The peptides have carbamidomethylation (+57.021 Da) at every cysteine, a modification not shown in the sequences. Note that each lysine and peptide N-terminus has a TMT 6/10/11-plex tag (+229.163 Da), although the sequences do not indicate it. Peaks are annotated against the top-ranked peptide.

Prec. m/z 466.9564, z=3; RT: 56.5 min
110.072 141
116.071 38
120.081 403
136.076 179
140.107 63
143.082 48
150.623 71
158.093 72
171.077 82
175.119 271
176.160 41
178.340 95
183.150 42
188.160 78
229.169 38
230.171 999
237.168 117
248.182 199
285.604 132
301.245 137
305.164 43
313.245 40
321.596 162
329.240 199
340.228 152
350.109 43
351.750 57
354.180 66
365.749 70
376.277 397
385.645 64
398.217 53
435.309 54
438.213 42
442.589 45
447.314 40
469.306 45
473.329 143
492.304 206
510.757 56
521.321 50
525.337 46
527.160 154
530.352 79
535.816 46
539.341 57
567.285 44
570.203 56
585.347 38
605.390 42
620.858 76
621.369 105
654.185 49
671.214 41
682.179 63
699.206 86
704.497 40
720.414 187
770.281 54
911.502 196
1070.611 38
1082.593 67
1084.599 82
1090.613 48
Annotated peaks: {"y1 +R": 175.119, "y3++ +KF": 340.228, "y6++ +YLN(+0.98)": 535.816, "b1 +V": 329.240, "b2 +Y": 492.304, "b3 +L": 605.390, "b4 +N(+0.98)": 720.414, "b5++ +K": 539.341, "y1-NH3": 158.093, "y2-NH3": 305.164, "a1": 301.245, "F immonium": 120.081, "Y immonium": 136.076, "tag ion": 230.171}
Top hit: VYLN(+0.98)KFR (near certain)
PTMs: deamidation on N4
Chemical formula: C61[13C]8H109N13[15N]2O15
Calculated monoisotopic mass: 1397.8437 Da
Mass error: +2.6 ppm
Explained intensity: 43%
Backbone bonds with an ion: 6 of 6
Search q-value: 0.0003
Precursor neutral mass: 1397.847 Da
Residues whose order the peaks leave open: none

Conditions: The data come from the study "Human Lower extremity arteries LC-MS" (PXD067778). Taxon: Homo sapiens. Conditions of this sample: material: lower extremity artery. Protease used: trypsin. Acquired on TripleTOF 5600 with HCD.